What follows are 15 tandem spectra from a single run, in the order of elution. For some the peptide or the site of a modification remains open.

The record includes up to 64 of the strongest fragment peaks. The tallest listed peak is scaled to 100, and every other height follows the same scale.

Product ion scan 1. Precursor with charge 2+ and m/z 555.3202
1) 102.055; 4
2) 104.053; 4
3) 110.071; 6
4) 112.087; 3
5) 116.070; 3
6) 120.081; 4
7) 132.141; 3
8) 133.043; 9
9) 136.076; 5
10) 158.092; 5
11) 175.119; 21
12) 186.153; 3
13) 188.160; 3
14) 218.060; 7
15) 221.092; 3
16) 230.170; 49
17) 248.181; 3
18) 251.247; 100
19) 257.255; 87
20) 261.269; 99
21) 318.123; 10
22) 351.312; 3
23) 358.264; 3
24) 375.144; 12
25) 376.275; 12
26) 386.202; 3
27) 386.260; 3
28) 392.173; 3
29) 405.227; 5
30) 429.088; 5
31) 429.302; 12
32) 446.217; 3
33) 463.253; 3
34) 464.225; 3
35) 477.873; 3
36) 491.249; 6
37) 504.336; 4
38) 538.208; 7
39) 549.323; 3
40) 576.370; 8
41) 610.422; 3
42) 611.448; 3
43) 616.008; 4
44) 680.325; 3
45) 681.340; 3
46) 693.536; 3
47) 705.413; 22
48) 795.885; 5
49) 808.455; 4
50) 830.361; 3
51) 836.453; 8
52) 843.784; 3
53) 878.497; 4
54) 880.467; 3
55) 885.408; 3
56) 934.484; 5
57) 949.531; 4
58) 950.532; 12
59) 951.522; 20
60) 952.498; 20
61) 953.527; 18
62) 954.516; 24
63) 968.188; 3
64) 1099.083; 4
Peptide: K[+229.1629]AFEMVR - 50% / anything else - 50%
Annotated peaks: {"immonium E": 102.055, "immonium M": 104.053, "immonium R-NH3": 112.087, "immonium F": 120.081, "y1-NH3": 158.092, "y1": 175.119, "intact tag": 230.170, "y3": 405.227, "b2": 429.302, "b3": 576.370, "y5": 681.340, "b4": 705.413, "a5": 808.455, "b5": 836.453}

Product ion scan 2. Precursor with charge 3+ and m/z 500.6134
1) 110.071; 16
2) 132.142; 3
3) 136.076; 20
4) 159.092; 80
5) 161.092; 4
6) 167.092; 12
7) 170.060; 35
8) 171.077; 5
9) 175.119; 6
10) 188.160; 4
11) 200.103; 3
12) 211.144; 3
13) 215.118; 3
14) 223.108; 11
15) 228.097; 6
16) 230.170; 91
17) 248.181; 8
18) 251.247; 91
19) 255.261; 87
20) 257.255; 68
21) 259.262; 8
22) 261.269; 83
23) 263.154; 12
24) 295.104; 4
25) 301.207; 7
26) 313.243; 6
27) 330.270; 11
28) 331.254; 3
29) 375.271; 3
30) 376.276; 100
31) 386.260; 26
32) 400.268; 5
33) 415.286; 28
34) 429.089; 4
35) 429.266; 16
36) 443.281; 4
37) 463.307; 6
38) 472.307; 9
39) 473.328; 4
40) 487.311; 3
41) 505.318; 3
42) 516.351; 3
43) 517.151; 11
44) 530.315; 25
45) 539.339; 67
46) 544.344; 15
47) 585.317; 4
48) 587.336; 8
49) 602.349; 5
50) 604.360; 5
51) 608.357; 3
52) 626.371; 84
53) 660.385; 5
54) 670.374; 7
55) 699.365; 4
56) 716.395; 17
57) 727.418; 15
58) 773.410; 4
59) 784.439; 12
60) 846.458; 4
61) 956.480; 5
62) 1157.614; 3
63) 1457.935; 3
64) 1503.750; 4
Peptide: WK[+229.1629]GDGTSYK[+229.1629] - 99%
Protein: Uncharacterized protein (MGAL_10B012457, A0A8B6BGR1)
Annotated peaks: {"immonium Y": 136.076, "immonium W": 159.092, "intact tag": 230.170, "y1": 376.276, "a2": 516.351, "internal K[+229.1629]GD": 530.315, "y2": 539.339, "b2": 544.344, "internal K[+229.1629]GDG": 587.336, "y3-H2O": 608.357, "y3": 626.371, "b4-NH3": 699.365, "b4": 716.395, "y4": 727.418, "b5": 773.410, "y5": 784.439, "y7": 956.480}

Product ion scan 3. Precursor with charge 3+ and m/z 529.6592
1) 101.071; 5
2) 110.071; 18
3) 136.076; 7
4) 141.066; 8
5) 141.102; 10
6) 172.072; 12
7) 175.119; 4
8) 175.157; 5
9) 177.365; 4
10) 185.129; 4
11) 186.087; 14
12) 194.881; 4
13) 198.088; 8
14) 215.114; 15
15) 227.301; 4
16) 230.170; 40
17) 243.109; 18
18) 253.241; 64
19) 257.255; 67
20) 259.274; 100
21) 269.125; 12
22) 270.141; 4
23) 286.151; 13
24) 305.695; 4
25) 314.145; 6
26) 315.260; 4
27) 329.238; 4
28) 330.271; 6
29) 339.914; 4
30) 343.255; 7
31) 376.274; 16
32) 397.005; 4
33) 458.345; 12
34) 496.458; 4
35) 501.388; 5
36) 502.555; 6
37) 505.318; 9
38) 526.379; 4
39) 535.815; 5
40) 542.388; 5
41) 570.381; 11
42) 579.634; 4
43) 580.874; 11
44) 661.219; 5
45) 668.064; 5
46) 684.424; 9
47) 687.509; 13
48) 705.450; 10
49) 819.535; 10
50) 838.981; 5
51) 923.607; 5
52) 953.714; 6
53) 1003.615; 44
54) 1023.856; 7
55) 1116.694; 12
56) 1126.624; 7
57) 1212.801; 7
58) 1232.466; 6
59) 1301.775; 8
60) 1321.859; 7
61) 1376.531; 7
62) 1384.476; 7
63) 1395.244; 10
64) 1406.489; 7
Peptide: AGGGALNALK[+229.1629]EK[+229.1629] - 85% / anything else - 15%
Protein: Tropomyosin (MGAL_10B038529, A0A8B6F9E9)
Annotated peaks: {"a2": 101.071, "b3": 186.087, "a4": 215.114, "intact tag": 230.170, "b4": 243.109, "a5": 286.151, "b5": 314.145, "y1": 376.274, "y2": 505.318, "y6(2+)": 580.874}

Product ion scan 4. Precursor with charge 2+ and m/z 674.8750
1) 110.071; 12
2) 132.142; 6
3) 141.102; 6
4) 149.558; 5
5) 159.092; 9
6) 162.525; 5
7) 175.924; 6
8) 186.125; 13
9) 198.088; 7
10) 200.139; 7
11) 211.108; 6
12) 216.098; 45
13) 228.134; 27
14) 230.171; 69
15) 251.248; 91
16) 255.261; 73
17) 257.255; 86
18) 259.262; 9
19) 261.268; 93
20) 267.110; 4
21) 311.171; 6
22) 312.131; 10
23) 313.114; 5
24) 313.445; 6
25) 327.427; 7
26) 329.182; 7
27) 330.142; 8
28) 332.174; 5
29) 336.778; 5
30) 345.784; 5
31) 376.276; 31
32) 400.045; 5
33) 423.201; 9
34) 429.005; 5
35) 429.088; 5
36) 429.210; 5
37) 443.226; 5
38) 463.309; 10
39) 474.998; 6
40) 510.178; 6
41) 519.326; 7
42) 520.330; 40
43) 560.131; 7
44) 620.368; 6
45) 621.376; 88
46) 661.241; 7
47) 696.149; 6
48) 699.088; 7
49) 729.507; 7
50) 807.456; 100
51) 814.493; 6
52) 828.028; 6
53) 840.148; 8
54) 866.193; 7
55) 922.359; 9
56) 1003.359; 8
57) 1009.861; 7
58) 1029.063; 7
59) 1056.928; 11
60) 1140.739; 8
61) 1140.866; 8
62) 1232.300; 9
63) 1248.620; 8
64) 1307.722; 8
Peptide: INTNIWSGSK[+229.1629] - 85% / anything else - 15%
Protein: Heat shock 70 kDa protein (MGAL_10B050492, A0A8B6ET28)
Annotated peaks: {"immonium W": 159.092, "a2": 200.139, "b2-NH3": 211.108, "b2": 228.134, "intact tag": 230.171, "b3-H2O": 311.171, "b3": 329.182, "y1": 376.276, "b4": 443.226, "y2": 463.309, "y3": 520.330}

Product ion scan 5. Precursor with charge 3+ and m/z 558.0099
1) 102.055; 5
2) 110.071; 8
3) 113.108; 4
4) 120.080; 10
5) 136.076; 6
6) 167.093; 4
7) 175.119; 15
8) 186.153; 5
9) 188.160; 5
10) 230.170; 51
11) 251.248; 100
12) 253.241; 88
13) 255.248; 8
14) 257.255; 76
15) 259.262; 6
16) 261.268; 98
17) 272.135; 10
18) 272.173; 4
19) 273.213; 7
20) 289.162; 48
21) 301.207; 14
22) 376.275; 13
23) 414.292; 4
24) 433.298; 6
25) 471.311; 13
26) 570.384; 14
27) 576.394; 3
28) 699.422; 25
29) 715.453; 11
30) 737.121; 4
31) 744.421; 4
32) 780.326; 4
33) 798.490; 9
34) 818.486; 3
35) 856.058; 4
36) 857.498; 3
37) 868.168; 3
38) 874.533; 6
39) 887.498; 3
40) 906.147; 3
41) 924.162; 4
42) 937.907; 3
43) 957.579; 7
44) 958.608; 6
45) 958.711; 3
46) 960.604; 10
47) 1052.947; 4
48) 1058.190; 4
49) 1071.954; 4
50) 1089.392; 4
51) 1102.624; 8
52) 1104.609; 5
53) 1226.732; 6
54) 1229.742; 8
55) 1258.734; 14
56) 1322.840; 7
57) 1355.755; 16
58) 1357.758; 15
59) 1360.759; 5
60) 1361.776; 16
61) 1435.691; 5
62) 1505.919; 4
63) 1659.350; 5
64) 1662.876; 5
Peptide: [+229.1629]-AIGVEVIK[+229.1629]N[+0.9840]NR - 99%
Protein: Choline dehydrogenase (MGAL_10B064129, A0A8B6G127)
Annotated peaks: {"immonium E": 102.055, "y1": 175.119, "intact tag": 230.170, "y2-NH3": 272.135, "a1": 273.213, "y2": 289.162, "b1": 301.207, "b2": 414.292, "b3": 471.311, "b4": 570.384, "b5": 699.422, "y4-NH3": 744.421, "b6": 798.490, "y5-NH3": 857.498, "y5": 874.533, "y7": 1102.624, "y9": 1258.734}

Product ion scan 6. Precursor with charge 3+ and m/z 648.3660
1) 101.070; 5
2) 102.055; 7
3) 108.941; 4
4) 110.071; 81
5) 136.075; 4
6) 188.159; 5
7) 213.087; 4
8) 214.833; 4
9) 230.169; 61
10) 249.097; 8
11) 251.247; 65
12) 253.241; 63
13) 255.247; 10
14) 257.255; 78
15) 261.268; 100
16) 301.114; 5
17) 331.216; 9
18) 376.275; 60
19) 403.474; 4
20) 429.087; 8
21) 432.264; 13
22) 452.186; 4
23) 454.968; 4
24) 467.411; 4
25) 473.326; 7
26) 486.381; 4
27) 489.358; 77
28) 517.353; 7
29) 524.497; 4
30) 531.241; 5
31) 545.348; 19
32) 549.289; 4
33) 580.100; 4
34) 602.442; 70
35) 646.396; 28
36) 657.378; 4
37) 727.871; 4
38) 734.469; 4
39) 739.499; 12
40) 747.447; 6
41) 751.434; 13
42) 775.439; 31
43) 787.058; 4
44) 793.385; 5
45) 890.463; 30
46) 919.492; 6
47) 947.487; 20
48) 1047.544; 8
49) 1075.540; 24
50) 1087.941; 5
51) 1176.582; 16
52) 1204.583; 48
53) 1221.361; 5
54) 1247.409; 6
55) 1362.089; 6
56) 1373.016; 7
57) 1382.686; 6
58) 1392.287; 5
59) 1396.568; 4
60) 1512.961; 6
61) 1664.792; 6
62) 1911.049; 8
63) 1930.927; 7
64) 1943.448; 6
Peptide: [+229.1629]-TTLTEN[+0.9840]GQEHLLK[+229.1629] - 99%
Annotated peaks: {"immonium Q": 101.070, "immonium E": 102.055, "immonium H": 110.071, "intact tag": 230.169, "internal N[+0.9840]GQ": 301.114, "b1": 331.216, "y1": 376.275, "b2": 432.264, "internal GQEH": 452.186, "y2": 489.358, "a3": 517.353, "b3": 545.348, "y3": 602.442, "b4": 646.396, "b11(2+)": 727.871, "y4": 739.499, "a5": 747.447, "b5": 775.439, "b6": 890.463, "a7": 919.492, "b7": 947.487, "a8": 1047.544, "b8": 1075.540, "b9": 1204.583}

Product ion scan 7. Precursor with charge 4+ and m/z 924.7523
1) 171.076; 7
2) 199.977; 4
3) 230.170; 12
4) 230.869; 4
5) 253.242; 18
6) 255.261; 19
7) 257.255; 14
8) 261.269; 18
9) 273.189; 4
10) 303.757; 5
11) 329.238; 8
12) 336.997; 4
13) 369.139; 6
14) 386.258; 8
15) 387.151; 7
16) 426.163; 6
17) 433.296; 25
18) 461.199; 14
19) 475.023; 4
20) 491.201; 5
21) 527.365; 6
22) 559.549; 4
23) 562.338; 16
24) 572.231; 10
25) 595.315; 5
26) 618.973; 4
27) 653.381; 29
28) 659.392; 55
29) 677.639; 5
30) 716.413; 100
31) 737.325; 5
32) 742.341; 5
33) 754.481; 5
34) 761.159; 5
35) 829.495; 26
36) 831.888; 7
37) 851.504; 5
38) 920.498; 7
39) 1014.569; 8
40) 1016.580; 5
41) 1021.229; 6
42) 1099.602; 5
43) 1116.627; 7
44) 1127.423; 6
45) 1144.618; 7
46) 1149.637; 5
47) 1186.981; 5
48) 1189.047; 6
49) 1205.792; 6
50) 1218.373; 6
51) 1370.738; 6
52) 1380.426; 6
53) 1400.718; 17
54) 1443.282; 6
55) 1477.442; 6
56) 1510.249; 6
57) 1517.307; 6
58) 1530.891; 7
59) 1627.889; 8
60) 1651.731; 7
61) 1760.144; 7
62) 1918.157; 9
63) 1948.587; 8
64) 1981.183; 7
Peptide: [+229.1629]-VGP[+15.9949]PGP[+15.9949]PGPVGK[+229.1629]P[+15.9949]GTAGPP[+15.9949]GVP[+15.9949]GSEGQLGPEGK[+229.1629] - 10% / [+229.1629]-VGPP[+15.9949]GP[+15.9949]PGPVGK[+229.1629]P[+15.9949]GTAGP[+15.9949]PGVP[+15.9949]GSEGQLGPEGK[+229.1629] - 10% / [+229.1629]-VGP[+15.9949]PGPP[+15.9949]GPVGK[+229.1629]P[+15.9949]GTAGP[+15.9949]PGVP[+15.9949]GSEGQLGPEGK[+229.1629] - 10% / anything else - 70%
Same sequence; the site is what is uncertain.
Annotated peaks for the first candidate: {"internal GP[+15.9949]": 171.076, "intact tag": 230.170, "b1": 329.238, "b2": 386.258, "internal P[+15.9949]GSE": 387.151, "y2": 433.296, "y3": 562.338, "internal P[+15.9949]GSEGQ": 572.231, "b5": 653.381, "y4": 659.392, "y5": 716.413, "y6": 829.495, "b8": 920.498, "y8": 1014.569, "b10": 1116.627, "y12": 1400.718, "b12": 1530.891}

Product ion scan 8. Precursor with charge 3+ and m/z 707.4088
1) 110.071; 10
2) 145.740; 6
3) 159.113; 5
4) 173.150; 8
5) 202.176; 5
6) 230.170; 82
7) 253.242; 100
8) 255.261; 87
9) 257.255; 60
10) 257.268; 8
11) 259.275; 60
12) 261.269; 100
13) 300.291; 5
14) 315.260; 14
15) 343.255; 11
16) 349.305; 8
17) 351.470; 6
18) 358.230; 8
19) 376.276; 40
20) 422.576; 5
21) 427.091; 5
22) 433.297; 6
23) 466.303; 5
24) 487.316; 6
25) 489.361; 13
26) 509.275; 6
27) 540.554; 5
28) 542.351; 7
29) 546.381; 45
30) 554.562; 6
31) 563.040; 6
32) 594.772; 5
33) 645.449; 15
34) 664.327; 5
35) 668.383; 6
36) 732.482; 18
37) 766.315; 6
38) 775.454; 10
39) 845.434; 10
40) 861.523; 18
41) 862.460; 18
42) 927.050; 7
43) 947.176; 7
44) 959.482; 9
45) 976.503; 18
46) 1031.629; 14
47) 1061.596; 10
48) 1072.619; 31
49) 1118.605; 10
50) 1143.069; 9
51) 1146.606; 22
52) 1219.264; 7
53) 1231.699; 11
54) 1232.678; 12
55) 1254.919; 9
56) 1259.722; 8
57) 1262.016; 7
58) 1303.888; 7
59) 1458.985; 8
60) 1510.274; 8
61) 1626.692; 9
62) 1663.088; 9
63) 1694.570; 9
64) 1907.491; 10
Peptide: [+229.1629]-RPYTN[+0.9840]NIGLESVGLK[+229.1629] - 95%
Protein: Dihydrolipoyl dehydrogenase (MGAL_10B044191, A0A8B6DQH5)
Annotated peaks: {"intact tag": 230.170, "y5-NH3(2+)": 358.230, "y1": 376.276, "y2": 489.361, "y3": 546.381, "y4": 645.449, "y5": 732.482, "b5-NH3": 845.434, "y6": 861.523, "b5": 862.460, "b6-NH3": 959.482, "b6": 976.503, "y8": 1031.629, "b8": 1146.606}

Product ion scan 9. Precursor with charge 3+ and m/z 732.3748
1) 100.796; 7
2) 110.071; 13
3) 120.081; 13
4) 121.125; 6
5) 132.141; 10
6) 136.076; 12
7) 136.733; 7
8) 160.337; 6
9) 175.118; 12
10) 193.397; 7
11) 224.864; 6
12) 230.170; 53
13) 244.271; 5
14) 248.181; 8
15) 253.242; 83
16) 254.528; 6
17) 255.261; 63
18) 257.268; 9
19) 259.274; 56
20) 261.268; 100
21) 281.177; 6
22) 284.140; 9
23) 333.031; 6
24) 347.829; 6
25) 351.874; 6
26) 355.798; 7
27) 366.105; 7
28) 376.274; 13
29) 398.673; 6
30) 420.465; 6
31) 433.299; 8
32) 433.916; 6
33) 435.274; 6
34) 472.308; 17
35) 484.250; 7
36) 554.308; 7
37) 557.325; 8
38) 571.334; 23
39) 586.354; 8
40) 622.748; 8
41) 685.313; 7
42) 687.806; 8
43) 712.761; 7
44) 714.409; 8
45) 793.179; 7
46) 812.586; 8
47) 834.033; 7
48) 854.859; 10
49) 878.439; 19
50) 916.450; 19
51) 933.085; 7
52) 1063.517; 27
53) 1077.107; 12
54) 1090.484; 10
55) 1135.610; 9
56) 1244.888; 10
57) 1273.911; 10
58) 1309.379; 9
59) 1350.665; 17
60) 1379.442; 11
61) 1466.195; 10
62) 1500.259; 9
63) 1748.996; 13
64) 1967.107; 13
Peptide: NK[+229.1629]NQMSTVFESEPWIR - 99%
Protein: DUF5580 domain-containing protein (MGAL_10B053419, A0A8B6D7Z3)
Annotated peaks: {"immonium F": 120.081, "y1": 175.118, "intact tag": 230.170, "b2": 472.308, "y4-NH3": 554.308, "y4": 571.334, "b3": 586.354, "b4": 714.409, "y7": 916.450, "y8": 1063.517, "y11": 1350.665}

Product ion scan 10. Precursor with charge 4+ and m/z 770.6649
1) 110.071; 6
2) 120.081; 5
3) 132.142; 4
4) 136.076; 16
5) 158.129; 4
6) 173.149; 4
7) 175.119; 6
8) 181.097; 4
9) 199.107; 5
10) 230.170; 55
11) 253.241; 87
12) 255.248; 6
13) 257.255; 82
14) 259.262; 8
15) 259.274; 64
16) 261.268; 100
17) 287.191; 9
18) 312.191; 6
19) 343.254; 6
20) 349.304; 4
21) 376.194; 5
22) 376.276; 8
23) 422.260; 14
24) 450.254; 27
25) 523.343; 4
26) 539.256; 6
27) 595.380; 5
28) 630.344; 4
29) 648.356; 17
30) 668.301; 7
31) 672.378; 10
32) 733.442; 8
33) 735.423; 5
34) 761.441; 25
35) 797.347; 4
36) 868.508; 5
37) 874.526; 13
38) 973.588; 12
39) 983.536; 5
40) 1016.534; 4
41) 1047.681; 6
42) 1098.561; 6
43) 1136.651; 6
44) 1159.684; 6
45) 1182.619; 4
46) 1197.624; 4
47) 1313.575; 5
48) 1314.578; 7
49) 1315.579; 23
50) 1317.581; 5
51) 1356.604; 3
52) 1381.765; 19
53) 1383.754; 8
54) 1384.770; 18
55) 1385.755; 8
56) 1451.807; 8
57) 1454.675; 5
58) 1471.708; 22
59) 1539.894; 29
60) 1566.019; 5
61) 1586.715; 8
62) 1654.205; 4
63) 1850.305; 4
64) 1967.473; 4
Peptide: [+229.1629]-GYPTLIVYK[+229.1629]N[+0.9840]GEMK[+229.1629]EEYSGGR - 90%
Annotated peaks: {"immonium Y": 136.076, "y1": 175.119, "intact tag": 230.170, "b1": 287.191, "internal PTL": 312.191, "y4": 376.194, "a2": 422.260, "b2": 450.254, "y5": 539.256, "b4-H2O": 630.344, "b4": 648.356, "y6": 668.301, "a5": 733.442, "internal VYK[+229.1629]N[+0.9840]": 735.423, "b5": 761.441, "y7": 797.347, "b6": 874.526, "b7": 973.588, "b8": 1136.651, "y11-NH3": 1454.675, "y11": 1471.708, "y12": 1586.715}

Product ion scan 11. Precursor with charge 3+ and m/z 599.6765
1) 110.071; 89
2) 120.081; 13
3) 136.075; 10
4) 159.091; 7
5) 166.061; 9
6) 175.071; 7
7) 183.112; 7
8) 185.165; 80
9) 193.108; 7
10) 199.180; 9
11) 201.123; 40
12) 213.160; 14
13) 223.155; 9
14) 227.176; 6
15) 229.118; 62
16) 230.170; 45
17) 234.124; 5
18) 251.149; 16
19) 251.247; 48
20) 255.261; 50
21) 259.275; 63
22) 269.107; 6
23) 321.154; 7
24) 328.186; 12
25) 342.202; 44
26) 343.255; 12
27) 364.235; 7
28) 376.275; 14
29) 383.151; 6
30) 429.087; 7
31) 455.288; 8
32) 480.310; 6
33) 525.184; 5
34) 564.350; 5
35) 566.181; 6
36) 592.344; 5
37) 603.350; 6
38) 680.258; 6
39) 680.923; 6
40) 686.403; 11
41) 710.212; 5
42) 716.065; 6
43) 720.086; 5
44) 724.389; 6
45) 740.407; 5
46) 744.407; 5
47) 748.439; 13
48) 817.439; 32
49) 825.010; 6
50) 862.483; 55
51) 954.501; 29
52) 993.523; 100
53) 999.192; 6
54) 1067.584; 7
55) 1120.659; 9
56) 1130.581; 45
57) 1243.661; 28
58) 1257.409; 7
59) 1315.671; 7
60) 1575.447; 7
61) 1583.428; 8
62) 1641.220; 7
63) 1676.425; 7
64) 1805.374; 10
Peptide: VIDLLLHMNK[+229.1629]VDSA - 99%
Protein: Glyceraldehyde-3-phosphate dehydrogenase (MGAL_10B004219, A0A8B6DZ81)
Annotated peaks: {"immonium H": 110.071, "a2": 185.165, "b2": 213.160, "intact tag": 230.170, "b3": 328.186, "internal IDL": 342.202, "internal LLH": 364.235, "internal HMN": 383.151, "internal IDLL": 455.288, "internal MNK[+229.1629]": 603.350, "internal NK[+229.1629]VD": 686.403, "internal HMNK[+229.1629]": 740.407, "y5": 748.439, "y6": 862.483, "y7": 993.523, "y8": 1130.581, "y9": 1243.661}

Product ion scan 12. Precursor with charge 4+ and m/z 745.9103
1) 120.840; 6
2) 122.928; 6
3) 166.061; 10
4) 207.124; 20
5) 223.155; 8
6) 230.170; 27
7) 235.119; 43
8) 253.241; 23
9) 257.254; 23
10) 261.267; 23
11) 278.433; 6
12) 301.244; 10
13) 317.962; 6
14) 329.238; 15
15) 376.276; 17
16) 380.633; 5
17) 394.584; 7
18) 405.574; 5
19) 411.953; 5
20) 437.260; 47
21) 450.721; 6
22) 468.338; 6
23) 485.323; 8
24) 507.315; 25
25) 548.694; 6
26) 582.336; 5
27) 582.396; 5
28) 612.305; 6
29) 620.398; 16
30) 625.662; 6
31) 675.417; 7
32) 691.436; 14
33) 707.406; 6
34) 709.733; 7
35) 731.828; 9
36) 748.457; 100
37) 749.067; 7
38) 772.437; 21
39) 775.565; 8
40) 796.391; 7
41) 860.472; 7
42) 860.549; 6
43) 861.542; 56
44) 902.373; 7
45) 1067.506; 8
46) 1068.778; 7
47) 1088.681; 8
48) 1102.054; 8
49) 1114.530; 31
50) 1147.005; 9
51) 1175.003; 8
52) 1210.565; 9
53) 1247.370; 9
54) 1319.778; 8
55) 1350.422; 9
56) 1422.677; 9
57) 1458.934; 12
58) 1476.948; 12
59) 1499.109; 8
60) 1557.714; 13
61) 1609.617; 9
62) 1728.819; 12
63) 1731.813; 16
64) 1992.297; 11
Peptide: [+229.1629]-VVGTAN[+0.9840]GRDLDEILSDPHIGALMK[+229.1629] - 90%
Protein: MAGUK p55 subfamily member 6 (MGAL_10B005294, A0A8B6DCW7)
Annotated peaks: {"intact tag": 230.170, "a1": 301.244, "b1": 329.238, "y1": 376.276, "b3": 485.323, "y2": 507.315, "y3": 620.398, "y4": 691.436, "y5": 748.457, "b6": 772.437, "y6": 861.542}

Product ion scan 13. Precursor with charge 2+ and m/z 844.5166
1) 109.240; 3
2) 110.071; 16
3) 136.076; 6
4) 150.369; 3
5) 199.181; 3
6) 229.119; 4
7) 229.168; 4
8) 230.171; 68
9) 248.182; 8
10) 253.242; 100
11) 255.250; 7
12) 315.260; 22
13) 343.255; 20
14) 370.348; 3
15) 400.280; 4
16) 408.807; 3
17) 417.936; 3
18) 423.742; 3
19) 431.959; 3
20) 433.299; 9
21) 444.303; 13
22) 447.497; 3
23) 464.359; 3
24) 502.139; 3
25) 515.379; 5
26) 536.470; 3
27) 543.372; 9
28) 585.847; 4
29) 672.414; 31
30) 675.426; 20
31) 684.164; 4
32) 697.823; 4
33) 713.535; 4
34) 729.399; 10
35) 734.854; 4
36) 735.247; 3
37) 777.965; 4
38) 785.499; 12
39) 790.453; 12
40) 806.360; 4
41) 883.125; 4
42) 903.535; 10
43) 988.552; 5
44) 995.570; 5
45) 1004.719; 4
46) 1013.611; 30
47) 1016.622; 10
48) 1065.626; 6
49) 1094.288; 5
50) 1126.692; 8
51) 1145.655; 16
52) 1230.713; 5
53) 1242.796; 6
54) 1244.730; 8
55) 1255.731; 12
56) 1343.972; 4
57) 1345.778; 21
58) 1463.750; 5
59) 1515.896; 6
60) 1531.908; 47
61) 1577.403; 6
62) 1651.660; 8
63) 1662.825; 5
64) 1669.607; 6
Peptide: [+229.1629]-ITVELLDLEGK[+229.1629] - 75% / anything else - 25%
Annotated peaks: {"intact tag": 230.171, "a1": 315.260, "b1": 343.255, "y2": 433.299, "b2": 444.303, "a3": 515.379, "b3": 543.372, "b4": 672.414, "y4": 675.426, "b5": 785.499, "y5": 790.453, "y6": 903.535, "b7": 1013.611, "y7": 1016.622, "b8": 1126.692, "y8": 1145.655, "y9": 1244.730, "b9": 1255.731, "y10": 1345.778}

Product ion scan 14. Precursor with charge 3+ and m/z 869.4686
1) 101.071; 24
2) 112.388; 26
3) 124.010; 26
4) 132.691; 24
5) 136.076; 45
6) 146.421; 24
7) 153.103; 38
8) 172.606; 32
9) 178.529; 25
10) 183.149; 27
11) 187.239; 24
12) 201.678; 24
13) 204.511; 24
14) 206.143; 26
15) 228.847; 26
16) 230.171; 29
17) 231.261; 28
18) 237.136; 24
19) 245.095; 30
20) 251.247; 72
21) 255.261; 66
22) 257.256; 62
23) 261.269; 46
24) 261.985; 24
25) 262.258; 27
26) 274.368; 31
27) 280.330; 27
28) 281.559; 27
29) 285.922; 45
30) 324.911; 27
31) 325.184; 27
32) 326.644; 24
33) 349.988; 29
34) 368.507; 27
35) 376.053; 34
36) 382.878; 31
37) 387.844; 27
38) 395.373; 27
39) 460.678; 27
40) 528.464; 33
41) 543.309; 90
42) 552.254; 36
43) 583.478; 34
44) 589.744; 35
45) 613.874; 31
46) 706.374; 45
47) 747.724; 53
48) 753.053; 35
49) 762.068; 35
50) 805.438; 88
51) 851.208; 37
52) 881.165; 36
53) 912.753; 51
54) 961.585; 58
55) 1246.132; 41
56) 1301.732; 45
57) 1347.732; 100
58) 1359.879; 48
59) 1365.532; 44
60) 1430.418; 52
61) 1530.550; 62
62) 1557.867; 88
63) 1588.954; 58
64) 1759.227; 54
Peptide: [+229.1629]-QGQYVPM[+15.9949]PIEEQVAIIYAGVR - 35% / [+229.1629]-QGQYVP[+15.9949]MPIEEQVAIIYAGVR - 20% / anything else - 45%
Same sequence; the site is what is uncertain.
Annotated peaks for the first candidate: {"immonium Q": 101.071, "immonium Y": 136.076, "intact tag": 230.171, "b3": 543.309, "b4": 706.374, "b5": 805.438, "y9": 961.585, "y12": 1347.732, "y14": 1557.867}

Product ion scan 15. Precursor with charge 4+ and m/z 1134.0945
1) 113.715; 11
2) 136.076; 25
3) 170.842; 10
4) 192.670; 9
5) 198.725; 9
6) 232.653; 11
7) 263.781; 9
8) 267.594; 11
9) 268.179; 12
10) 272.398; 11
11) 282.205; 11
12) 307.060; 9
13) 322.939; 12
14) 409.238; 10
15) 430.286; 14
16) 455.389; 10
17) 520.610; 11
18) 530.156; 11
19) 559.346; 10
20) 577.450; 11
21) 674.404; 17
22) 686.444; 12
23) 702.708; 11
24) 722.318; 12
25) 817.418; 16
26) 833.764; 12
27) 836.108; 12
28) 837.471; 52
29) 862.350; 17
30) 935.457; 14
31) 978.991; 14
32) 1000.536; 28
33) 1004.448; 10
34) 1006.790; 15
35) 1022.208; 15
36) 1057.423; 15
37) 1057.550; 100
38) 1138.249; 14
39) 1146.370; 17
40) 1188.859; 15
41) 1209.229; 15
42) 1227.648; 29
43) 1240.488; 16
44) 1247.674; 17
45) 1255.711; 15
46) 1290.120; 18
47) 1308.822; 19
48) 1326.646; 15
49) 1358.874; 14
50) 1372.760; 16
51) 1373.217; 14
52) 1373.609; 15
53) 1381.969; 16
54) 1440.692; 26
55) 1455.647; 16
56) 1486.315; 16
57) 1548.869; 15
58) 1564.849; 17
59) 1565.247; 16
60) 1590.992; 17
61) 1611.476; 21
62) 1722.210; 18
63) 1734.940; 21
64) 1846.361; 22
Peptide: [+229.1629]-ISPFYYGLGIQNVYDN[+0.9840]GTIFEPAILDIK[+229.1629]DEDLRER - 45% / [+229.1629]-ISPFYYGLGIQN[+0.9840]VYDNGTIFEPAILDIK[+229.1629]DEDLRER - 10% / anything else - 45%
Annotated peaks for the first candidate: {"immonium Y": 136.076, "b2": 430.286, "b4": 674.404, "y6": 817.418, "b5": 837.471, "b6": 1000.536, "b7": 1057.550, "b9": 1227.648, "b12-H2O": 1564.849}

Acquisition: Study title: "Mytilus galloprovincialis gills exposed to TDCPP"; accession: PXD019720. Sample: Mytilus galloprovincialis. Mediterranean mussels were exposed for 7 and 28 days to seawater (control), an acetone solvent control, or 10 µg/L of the flame retardant TDCPP, and their gill proteomes were compared. Gill protein pools from the six treatments were labelled with TMT 6-plex, with one pool per treatment in each of three multiplexed experiments. Each experiment was split into eight high-pH reversed-phase fractions. Sample details: run type: fraction series; material: gills; mixed conditions: control, solvent control (acetone) and TDCPP 10 µg/L at 7 and 28 days; extract: high pH reversed-phase peptide fraction; fraction: fraction 5. Proteins were digested with trypsin. The instrument was LTQ Orbitrap Elite.